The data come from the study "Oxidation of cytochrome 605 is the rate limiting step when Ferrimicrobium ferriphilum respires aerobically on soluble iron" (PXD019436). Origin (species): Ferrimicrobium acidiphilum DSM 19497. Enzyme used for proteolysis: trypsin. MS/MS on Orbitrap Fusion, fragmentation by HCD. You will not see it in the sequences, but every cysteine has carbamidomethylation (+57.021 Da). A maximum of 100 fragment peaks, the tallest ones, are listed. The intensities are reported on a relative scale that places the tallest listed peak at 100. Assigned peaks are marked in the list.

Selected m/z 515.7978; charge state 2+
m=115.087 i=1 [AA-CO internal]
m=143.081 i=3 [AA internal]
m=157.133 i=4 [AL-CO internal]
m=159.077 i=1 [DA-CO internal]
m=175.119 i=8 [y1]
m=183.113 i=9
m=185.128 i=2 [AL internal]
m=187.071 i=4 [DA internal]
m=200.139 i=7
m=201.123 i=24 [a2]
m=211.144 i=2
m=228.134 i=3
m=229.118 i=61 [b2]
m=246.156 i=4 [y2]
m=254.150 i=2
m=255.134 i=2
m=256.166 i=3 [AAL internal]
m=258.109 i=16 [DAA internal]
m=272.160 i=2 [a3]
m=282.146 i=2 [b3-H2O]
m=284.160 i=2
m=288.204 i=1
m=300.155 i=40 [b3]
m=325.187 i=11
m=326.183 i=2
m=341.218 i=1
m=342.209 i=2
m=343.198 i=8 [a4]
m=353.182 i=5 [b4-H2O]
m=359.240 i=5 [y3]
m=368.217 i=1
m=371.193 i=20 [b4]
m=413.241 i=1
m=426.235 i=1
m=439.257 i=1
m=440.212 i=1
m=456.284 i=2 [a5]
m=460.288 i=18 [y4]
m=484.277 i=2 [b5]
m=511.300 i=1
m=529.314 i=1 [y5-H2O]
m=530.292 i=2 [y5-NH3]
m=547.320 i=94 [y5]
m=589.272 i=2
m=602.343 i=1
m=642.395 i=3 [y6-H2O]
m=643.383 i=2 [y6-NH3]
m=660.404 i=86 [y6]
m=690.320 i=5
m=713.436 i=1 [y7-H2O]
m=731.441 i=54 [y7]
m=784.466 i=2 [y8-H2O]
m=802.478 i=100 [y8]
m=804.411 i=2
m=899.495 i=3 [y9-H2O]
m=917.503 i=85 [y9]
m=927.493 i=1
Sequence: IDAALSTIAR (prob. 99%)
PTMs: none
Monoisotopic mass: 1029.5819 Da
Precursor error: -0.8 ppm
Share of listed intensity explained: 91%
Backbone bonds with an ion: 9 of 9
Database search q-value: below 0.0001
Organism: Ferrimicrobium acidiphilum
Residues the ladder does not order: none